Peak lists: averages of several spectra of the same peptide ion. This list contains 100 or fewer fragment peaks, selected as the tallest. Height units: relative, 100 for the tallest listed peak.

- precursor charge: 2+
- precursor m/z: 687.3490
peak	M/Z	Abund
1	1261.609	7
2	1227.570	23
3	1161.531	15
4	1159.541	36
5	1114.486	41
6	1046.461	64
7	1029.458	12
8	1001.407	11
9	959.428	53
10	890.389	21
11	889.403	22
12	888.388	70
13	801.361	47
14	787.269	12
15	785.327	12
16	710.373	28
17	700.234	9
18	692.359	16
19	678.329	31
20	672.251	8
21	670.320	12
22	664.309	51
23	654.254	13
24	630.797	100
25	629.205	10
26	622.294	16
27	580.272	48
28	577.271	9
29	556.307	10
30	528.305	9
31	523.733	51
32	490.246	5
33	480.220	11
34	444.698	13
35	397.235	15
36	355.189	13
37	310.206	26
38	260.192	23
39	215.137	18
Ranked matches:
1) ITLSASHSSDDIK (0.99)
Modifications: none; Calculated monoisotopic mass: 1372.6834 Da; Explained intensity: 82%; Residues the ladder does not order: none
Annotation: 215.137 b2, 260.192 y2, 310.206 b3-H2O, 397.235 b4-H2O, 444.698 y8^2, 480.220 y9^2, 490.246 y4, 523.733 y10^2, 577.271 y5, 580.272 y11^2, 622.294 y12-NH3^2, 630.797 y12^2, 664.309 y6, 678.329 precursor-H2O^2, 692.359 b7-H2O, 710.373 b7, 801.361 y7, 888.388 y8, 889.403 y8 iso1, 959.428 y9, 1046.461 y10, 1114.486 b11, 1159.541 y11, 1227.570 b12

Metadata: The biological material was derived from Zea mays. Fragment ions were generated by CID.